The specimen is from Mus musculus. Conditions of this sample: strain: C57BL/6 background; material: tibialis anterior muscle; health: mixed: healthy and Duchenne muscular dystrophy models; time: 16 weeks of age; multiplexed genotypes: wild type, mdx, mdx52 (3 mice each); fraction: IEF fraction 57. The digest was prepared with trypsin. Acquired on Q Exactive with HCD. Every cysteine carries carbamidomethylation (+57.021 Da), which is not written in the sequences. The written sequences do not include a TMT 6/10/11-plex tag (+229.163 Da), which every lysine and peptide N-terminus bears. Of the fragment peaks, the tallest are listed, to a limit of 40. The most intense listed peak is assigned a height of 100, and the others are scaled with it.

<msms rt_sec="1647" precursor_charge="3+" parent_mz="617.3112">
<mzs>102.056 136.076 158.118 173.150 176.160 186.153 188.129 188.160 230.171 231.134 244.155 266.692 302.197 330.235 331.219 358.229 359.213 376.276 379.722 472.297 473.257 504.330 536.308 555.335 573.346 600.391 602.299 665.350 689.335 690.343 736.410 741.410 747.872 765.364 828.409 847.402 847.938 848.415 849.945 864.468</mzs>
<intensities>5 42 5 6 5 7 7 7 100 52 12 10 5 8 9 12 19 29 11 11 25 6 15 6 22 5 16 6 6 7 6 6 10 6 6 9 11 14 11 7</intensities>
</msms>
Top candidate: QDEYTRYECK
Conf.: very strong, 99%
Not ruled out: none
Mods: only the fixed ones | Elemental formula: C74[13C]8H126N18[15N]2O26S | Precursor error: +1.9 ppm | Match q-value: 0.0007
Assignments: 102.056: E immonium, 136.076: Y immonium, 230.171: tag ion, 330.235: a1, 358.229: b1, 376.276: y1, 473.257: b2, 536.308: y2, 602.299: b3, 665.350: y3, 689.335: y8^2, 765.364: b4, 828.409: y4